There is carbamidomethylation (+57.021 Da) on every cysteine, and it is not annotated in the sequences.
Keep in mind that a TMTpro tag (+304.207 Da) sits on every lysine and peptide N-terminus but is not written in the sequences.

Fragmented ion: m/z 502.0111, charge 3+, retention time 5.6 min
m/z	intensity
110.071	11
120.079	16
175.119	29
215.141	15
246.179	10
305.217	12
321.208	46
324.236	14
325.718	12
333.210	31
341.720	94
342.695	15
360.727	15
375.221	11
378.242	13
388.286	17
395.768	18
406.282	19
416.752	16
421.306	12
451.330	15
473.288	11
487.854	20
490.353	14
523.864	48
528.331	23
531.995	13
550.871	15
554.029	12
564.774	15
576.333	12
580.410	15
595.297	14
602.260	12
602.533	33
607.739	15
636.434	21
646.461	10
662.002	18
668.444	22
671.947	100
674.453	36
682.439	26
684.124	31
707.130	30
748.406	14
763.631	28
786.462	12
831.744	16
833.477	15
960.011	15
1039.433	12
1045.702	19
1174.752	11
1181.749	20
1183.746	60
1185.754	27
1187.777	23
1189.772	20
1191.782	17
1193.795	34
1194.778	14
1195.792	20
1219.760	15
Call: VKPIIIGR
How sure: fair, 75%
Next best: n/a
Observed mass: 1503.011 Da
Peak annotations:
110.071	11	unassigned
120.079	16	unassigned
175.119	29	y1
215.141	15	unassigned
246.179	10	unassigned
305.217	12	unassigned
321.208	46	unassigned
324.236	14	unassigned
325.718	12	unassigned
333.210	31	unassigned
341.720	94	unassigned
342.695	15	unassigned
360.727	15	unassigned
375.221	11	unassigned
378.242	13	unassigned
388.286	17	unassigned
395.768	18	unassigned
406.282	19	unassigned
416.752	16	unassigned
421.306	12	unassigned
451.330	15	unassigned
473.288	11	unassigned
487.854	20	unassigned
490.353	14	unassigned
523.864	48	b4++
528.331	23	unassigned
531.995	13	unassigned
550.871	15	y7++
554.029	12	unassigned
564.774	15	unassigned
576.333	12	unassigned
580.410	15	b5++
595.297	14	unassigned
602.260	12	unassigned
602.533	33	unassigned
607.739	15	unassigned
636.434	21	unassigned
646.461	10	unassigned
662.002	18	unassigned
668.444	22	y6
671.947	100	unassigned
674.453	36	unassigned
682.439	26	unassigned
684.124	31	unassigned
707.130	30	unassigned
748.406	14	unassigned
763.631	28	unassigned
786.462	12	unassigned
831.744	16	unassigned
833.477	15	unassigned
960.011	15	unassigned
1039.433	12	unassigned
1045.702	19	unassigned
1174.752	11	unassigned
1181.749	20	unassigned
1183.746	60	unassigned
1185.754	27	unassigned
1187.777	23	unassigned
1189.772	20	unassigned
1191.782	17	unassigned
1193.795	34	unassigned
1194.778	14	unassigned
1195.792	20	unassigned
1219.760	15	unassigned

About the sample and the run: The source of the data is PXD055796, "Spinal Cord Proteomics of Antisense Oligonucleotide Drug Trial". The origin of the sample is Homo sapiens. Sample details: run type: fraction series; material: spinal cord tissue; extract: high-pH reversed-phase peptide fraction; fraction: 49. The digesting enzyme was trypsin. Spectra from Orbitrap Astral, fragmentation method HCD.